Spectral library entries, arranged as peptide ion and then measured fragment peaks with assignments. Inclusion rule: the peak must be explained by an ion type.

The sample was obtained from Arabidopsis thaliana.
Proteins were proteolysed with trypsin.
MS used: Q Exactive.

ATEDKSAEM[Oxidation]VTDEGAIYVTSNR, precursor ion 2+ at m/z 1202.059
477.240  13 <y(4)>
545.256  5 <b(5)>
576.319  5 <y(5)>
632.292  6 <b(6)>
685.319  4 <b(7)-H2O>
703.332  4 <b(7)>
739.374  16 <y(6)>
832.361  6 <b(8)>
852.456  4 <y(7)>
980.515  16 <y(9)>
1109.559  28 <y(10)>
1170.060  100 <prec-CH4SO++>
1193.047  28 <prec-H2O++>
1224.585  12 <y(11)>
1294.533  7 <b(12)>
1325.630  42 <y(12)>
1424.709  25 <y(13)>
1507.741  29 <y(14)-CH4SO>
1636.782  34 <y(15)-CH4SO>
1700.781  23 <y(15)>
1707.810  19 <y(16)-CH4SO>
1794.860  42 <y(17)-CH4SO>
1858.855  45 <y(17)>
Probability: 0.99

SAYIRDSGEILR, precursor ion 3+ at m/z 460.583
473.260  8 <y(8)++>
529.803  29 <y(9)++>
611.338  100 <y(10)++>
646.856  22 <y(11)++>
674.385  4 <y(6)>
771.400  2 <y(7)-H2O>
789.415  5 <y(7)>
928.489  4 <y(8)-NH3>
Probability: 0.99

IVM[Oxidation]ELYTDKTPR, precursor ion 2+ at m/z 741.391
360.194  27 <b(3)>
501.319  24 <y(4)>
684.850  29 <y(11)++>
709.389  50 <prec-CH4SO++>
717.387  37 <y(6)>
880.454  85 <y(7)>
993.533  26 <y(8)>
1122.574  100 <y(9)>
1205.609  52 <y(10)-CH4SO>
1269.602  48 <y(10)>
Probability: 0.99

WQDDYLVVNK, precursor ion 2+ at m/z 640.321
360.231  56 <y(3)>
394.127  39 <DDY internal>
459.295  37 <y(4)>
507.213  48 <DDYL internal>
538.283  15 <y(9)-H2O++>
572.381  26 <y(5)>
735.438  13 <y(6)>
850.465  15 <y(7)>
965.496  100 <y(8)>
1076.528  89 <y(9)-NH3>
1093.553  39 <y(9)>
Probability: 0.99

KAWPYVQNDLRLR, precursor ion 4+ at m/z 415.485
386.220  18 <b(3)>
393.736  19 <y(6)++>
449.252  47 <y(7)-NH3++>
457.765  89 <y(7)++>
465.262  7 <b(4)-H2O>
483.275  33 <b(4)>
498.785  7 <y(8)-NH3++>
507.302  100 <y(8)++>
540.366  8 <y(4)-NH3>
557.389  7 <y(4)>
580.318  4 <y(9)-NH3++>
588.832  29 <y(9)++>
618.344  7 <a(5)>
628.327  5 <b(5)-H2O>
637.359  8 <y(10)++>
646.335  37 <b(5)>
655.394  8 <y(5)-NH3>
745.408  4 <b(6)>
769.434  15 <y(6)-NH3>
786.458  5 <y(6)>
897.494  8 <y(7)-NH3>
Probability: 0.99